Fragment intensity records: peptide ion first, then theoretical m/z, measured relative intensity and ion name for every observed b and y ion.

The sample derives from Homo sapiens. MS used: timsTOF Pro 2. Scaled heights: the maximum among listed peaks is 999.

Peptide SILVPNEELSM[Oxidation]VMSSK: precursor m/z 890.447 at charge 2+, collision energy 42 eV
(785.353 999) <y7>
(314.207 976) <b3>
(321.177 851) <y3>
(452.217 792) <y4>
(551.286 662) <y5>
(753.414 597) <b7>
(1027.480 591) <y9>
(898.437 544) <y8>
(413.276 467) <b4>
(1367.618 384) <y12>
(1156.522 254) <y10>

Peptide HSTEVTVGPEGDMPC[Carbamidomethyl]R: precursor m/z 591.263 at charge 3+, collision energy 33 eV
(432.202 999) <y3>
(735.291 883) <y6>
(864.334 814) <y7>
(554.257 748) <b5>
(1018.408 587) <y9>
(481.197 531) <y8²⁺>
(811.394 525) <b8>
(655.305 519) <b6>
(509.708 515) <y9²⁺>
(216.605 487) <y3²⁺>
(754.373 487) <b7>
(455.188 468) <b4>
(678.270 462) <y5>
(326.146 383) <b3>
(659.300 371) <y12²⁺>
(563.243 342) <y4>
(1117.476 276) <y10>
(719.319 258) <b14²⁺>
(961.387 258) <y8>
(368.149 182) <y6²⁺>
(908.447 113) <b9>

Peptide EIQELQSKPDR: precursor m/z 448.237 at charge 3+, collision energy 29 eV
(422.238 999) <y7²⁺>
(730.384 746) <y6>
(290.146 732) <y2>
(613.319 643) <b5>
(387.199 619) <y3>
(607.330 599) <y10²⁺>
(602.326 547) <y5>
(972.511 417) <y8>
(371.193 346) <b3>
(515.294 212) <y4>

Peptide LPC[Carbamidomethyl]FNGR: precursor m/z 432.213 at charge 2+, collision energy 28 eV
(653.282 999) <y5>
(493.252 683) <y4>
(750.335 408) <y6>
(346.183 220) <y3>
(371.175 142) <b3>

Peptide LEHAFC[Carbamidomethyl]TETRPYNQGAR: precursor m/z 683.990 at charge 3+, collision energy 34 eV
(598.298 999) <b5>
(800.370 913) <y13²⁺>
(380.193 875) <b3>
(451.230 842) <b4>
(835.889 842) <y14²⁺>
(531.776 794) <y9²⁺>
(646.821 794) <y11²⁺>
(904.418 713) <y15²⁺>
(805.395 572) <y7>
(545.279 405) <y5>
(726.836 356) <y12²⁺>
(758.329 340) <b6>
(988.419 319) <b8>
(874.396 54) <b14²⁺>

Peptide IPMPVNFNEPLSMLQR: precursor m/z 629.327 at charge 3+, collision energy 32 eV
(634.334 999) <y5>
(416.262 544) <y3>
(422.739 516) <y7²⁺>
(747.418 436) <y6>
(913.460 349) <b8>
(538.306 322) <b5>
(844.471 322) <y7>
(547.302 314) <y4>
(799.417 309) <b7>
(652.349 293) <b6>
(303.178 275) <y2>
(1042.503 185) <b9>
(1348.668 74) <y11>

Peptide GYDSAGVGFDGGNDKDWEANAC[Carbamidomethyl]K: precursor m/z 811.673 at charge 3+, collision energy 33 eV
(892.371 999) <y16²⁺>
(970.416 578) <y18²⁺>
(1049.450 540) <y20²⁺>
(336.119 494) <b3>
(707.299 467) <b8>
(221.092 412) <b2>
(1005.934 390) <y19²⁺>
(551.210 383) <b6>
(732.812 354) <y13²⁺>
(650.278 332) <b7>
(863.860 328) <y15²⁺>
(1106.964 328) <y21²⁺>
(423.151 306) <b4>
(439.695 279) <y7²⁺>
(790.326 252) <y14²⁺>
(494.188 248) <b5>
(692.303 217) <y6>
(563.261 202) <y5>
(854.368 202) <b9>
(878.383 188) <y7>
(1121.504 186) <y9>
(971.398 160) <b19²⁺>
(492.223 137) <y4>
(993.409 86) <y8>
(941.905 51) <y17²⁺>

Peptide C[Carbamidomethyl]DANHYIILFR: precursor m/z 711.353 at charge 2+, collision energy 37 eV
(598.204 999) <b5>
(322.187 833) <y2>
(824.503 710) <y6>
(661.440 660) <y5>
(461.145 649) <b4>
(1146.642 644) <y9>
(874.351 527) <b7>
(548.355 511) <y4>
(961.562 483) <y7>
(435.271 450) <y3>
(761.267 72) <b6>

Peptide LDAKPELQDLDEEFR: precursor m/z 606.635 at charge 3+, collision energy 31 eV
(695.299 999) <y5>
(451.230 635) <y3>
(384.219 589) <b7²⁺>
(923.411 519) <y7>
(526.238 421) <y8²⁺>
(428.250 398) <b4>
(795.394 398) <y13²⁺>
(695.828 378) <y11²⁺>
(322.187 366) <y2>
(448.248 357) <b8²⁺>
(505.761 353) <b9²⁺>
(580.273 344) <y4>
(226.119 341) <y3²⁺>
(808.384 305) <y6>
(1010.515 264) <b9>
(1293.596 223) <y10>
(1164.553 218) <y9>
(852.907 214) <y14²⁺>
(895.488 207) <b8>
(1051.469 187) <y8>
(822.394 162) <b14²⁺>
(654.346 134) <b6>
(767.430 39) <b7>

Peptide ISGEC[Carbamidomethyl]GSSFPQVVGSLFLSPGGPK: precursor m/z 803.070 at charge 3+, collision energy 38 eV
(358.208 999) <y4>
(741.919 727) <y15²⁺>
(542.293 615) <y6>
(458.269 597) <y9²⁺>
(301.187 586) <y3>
(655.377 583) <y7>
(455.261 565) <y5>
(547.218 528) <b5>
(925.372 492) <b9>
(802.446 431) <y8>
(1059.583 427) <y11>
(1002.562 373) <y10>
(387.187 362) <b4>
(691.272 362) <b7>
(1158.652 348) <y12>
(1249.552 290) <b12>
(778.304 275) <b8>
(1150.483 203) <b11>
(579.830 134) <y12²⁺>
(915.530 101) <y9>
(1022.425 72) <b10>